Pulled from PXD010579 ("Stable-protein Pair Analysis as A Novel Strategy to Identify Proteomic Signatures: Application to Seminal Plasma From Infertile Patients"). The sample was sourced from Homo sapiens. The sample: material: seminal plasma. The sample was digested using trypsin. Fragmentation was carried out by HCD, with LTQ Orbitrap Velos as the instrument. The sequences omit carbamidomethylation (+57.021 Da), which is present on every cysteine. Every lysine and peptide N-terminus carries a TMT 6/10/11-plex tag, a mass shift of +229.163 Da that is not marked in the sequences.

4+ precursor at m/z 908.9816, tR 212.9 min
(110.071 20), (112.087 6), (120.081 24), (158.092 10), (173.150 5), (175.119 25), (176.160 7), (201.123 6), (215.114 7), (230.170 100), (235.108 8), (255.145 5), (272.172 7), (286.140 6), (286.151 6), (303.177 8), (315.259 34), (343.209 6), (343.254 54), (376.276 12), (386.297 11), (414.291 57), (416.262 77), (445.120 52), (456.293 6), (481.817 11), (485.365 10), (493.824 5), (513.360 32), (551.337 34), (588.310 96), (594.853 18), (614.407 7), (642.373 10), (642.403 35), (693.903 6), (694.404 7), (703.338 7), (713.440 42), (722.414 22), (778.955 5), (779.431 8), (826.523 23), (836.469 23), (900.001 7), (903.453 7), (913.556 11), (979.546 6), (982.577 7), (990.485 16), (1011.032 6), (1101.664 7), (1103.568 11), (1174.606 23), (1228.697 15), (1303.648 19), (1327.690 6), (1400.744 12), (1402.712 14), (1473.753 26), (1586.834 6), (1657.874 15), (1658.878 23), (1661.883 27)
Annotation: 175.119 = y1 +R, 272.172 = y2 +P, 343.209 = y3 +A, 456.293 = y4 +I, 642.373 = y5 +W, 779.431 = y6 +H, 979.546 = y8 +TV, 1327.690 = y11 +NSF, 493.824 = b5++, 1101.664 = b6 +D, 551.337 = b6++, 594.853 = b7++ +S, 693.903 = b9++ +PT, 722.414 = b10++ +G, 778.955 = b11++ +I, 836.469 = b12++ +D, 1011.032 = b15++ +FSD, 158.092 = y1-NH3, 255.145 = y2-NH3, 286.140 = int(GLD), 110.071 = Imm-H, 112.087 = Imm-R-NH3, 120.081 = Imm-F, 230.170 = intact tag, 694.404 = b9++ iso1
Candidates, best first:
* QKTGLDSPTGIDFSDITANSFTVHWIAPR: confident
PTMs: only the fixed ones
Formula: C158[13C]8H256N40[15N]2O49
Mass error: -1.9 ppm
Bond coverage: 16 of 28
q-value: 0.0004
Precursor neutral mass: 3631.897 Da
Stretches of unproven order: Q1-L5, P8-T9, F13-D15, I16-A18, N19-F21, T22-V23